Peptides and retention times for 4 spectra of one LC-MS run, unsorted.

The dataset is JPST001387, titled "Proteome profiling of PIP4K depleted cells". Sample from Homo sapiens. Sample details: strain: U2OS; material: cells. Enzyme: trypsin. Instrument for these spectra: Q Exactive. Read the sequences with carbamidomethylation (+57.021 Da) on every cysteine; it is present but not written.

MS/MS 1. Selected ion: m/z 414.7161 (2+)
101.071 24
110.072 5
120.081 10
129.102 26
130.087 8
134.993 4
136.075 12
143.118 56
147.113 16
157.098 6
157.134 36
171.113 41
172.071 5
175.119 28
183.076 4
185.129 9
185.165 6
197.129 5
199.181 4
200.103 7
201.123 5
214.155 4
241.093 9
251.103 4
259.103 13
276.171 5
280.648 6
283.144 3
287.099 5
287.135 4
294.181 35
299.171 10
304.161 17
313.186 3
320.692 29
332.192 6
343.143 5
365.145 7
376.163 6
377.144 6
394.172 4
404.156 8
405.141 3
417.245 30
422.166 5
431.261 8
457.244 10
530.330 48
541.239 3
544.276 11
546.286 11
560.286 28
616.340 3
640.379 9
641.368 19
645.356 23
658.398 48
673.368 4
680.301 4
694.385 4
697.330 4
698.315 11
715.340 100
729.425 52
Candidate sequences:
- IGNSYFK (confidence 99%)
Peak annotations: y6+ (715.340) | a2+ (143.118) | b2+ (171.113) | y2+ (294.181) | y1-H2O+ (129.102) | y1+ (147.113) | int(GNS) (259.103) | immonium Y (136.075) | y4+ (544.276) | y6-NH3+ (698.315) | y3+ (457.244) | immonium F (120.081) | int(GNS-H2O) (241.093) | y1-NH3+ (130.087) | int(NSY) (365.145) | y2-H2O+ (276.171) | int(GNSY) (422.166) | y6-H2O+ (697.330)
Eluted at 16.7 min

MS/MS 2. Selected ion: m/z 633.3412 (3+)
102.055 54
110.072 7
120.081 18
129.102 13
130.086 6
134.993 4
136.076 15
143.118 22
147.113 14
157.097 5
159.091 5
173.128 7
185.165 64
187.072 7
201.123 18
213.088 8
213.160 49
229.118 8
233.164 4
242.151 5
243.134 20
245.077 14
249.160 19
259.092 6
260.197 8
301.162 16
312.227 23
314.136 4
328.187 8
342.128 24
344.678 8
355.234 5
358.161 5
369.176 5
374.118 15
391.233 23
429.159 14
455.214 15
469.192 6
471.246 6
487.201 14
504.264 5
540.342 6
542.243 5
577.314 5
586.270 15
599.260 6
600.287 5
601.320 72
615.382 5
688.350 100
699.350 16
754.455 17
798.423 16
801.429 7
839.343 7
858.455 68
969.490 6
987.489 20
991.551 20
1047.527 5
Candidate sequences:
- LVVLDEELEGISPDELK (confidence 99%)
Peak annotations: y6+ (688.350) | y5+ (601.320) | y8+ (858.455) | a2+ (185.165) | immonium E (102.055) | b2+ (213.160) | int(PDE) (342.128) | b3+ (312.227) | y9+ (987.489) | int(EL) (243.134) | int(IS) (201.123) | y5++ (301.162) | b7+ (798.423) | int(PDEL) (455.214) | int(DEE) (374.118) | int(SPDE) (429.159) | y1+ (147.113) | int(LDEE) (487.201) | int(DE) (245.077) | y1-H2O+ (129.102) | y2+ (260.197) | int(VLD) (328.187) | int(LD) (229.118) | y6++ (344.678) | int(PD) (213.088) | y7+ (801.429) | int(IS-CO) (173.128) | int(EG) (187.072) | y1-NH3+ (130.086) | b5+ (540.342) | y9-H2O+ (969.490) | int(EE) (259.092) | y4+ (504.264) | int(LDE) (358.161)
Eluted at 137.4 min

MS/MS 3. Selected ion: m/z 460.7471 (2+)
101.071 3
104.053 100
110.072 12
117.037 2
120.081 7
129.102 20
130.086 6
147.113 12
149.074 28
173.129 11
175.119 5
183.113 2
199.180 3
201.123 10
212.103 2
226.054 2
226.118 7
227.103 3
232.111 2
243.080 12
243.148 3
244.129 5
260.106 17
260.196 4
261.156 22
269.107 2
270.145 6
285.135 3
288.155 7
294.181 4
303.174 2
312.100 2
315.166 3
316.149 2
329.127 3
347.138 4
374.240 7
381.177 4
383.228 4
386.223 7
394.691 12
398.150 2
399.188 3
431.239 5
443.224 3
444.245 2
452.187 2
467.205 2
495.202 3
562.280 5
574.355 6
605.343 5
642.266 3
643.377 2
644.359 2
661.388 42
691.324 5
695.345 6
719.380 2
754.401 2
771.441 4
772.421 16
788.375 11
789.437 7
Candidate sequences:
- MQSLSLNK (confidence 99%)
Peak annotations: immonium M (104.053) | y6+ (661.388) | y2+ (261.156) | y1-H2O+ (129.102) | b2+ (260.106) | y7-NH3+ (772.421) | y1+ (147.113) | b2-NH3+ (243.080) | int(SL-CO) (173.129) | int(SL) (201.123) | y7-H2O++ (386.223) | y3+ (374.240) | int(SLS) (288.155) | y5+ (574.355) | y1-NH3+ (130.086) | int(SLS-H2O) (270.145) | y2-NH3+ (244.129) | b3+ (347.138) | y7-H2O+ (771.441) | immonium Q (101.071) | int(SLN) (315.166) | b3-H2O+ (329.127) | int(SL-H2O) (183.113) | y4-NH3+ (444.245) | a2+ (232.111) | y6-H2O+ (643.377) | y6-NH3+ (644.359)
Apparently also in the isolation window: MPEMHFK (2+), giving y2+ (294.181) | y3+ (431.239) | y4+ (562.280) | y5+ (691.324) | y6+ (788.375)
Eluted at 16.8 min

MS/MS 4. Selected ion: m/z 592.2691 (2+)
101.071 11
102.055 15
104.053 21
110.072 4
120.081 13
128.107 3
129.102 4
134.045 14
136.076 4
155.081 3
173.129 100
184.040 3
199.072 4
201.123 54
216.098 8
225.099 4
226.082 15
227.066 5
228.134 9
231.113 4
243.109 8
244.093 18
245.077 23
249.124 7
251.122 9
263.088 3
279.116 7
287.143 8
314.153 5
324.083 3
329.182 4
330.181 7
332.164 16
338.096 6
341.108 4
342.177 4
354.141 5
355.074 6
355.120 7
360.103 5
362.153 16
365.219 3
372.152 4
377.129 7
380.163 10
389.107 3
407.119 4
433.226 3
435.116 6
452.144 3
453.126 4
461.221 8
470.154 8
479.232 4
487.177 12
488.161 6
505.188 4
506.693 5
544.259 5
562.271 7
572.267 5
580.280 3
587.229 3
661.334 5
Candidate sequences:
- SIMFTVQNED (confidence 99%)
Peak annotations: a2+ (173.129) | b2+ (201.123) | y2-H2O+ (245.077) | immonium M (104.053) | int(NE) (244.093) | int(MFT-H2O) (362.153) | b3+ (332.164) | int(NE-H2O) (226.082) | immonium E (102.055) | y1+ (134.045) | immonium F (120.081) | y4-H2O+ (487.177) | immonium Q (101.071) | int(MFT) (380.163) | int(VQ) (228.134) | int(MF-CO) (251.122) | int(NE-CO) (216.098) | int(QN) (243.109) | b4-H2O+ (461.221) | int(FT) (249.124) | b5-H2O+ (562.271) | int(MF) (279.116) | y3+ (377.129) | y4-NH3+ (488.161) | y3-NH3+ (360.103) | b6-H2O+ (661.334) | b3-H2O+ (314.153) | int(QNE-H2O) (354.141) | int(QNE) (372.152) | b4+ (479.232) | y4+ (505.188) | int(VQN) (342.177) | int(FT-H2O) (231.113) | int(TVQ) (329.182) | y2+ (263.088) | y5-NH3+ (587.229) | b5+ (580.280)
Eluted at 92.1 min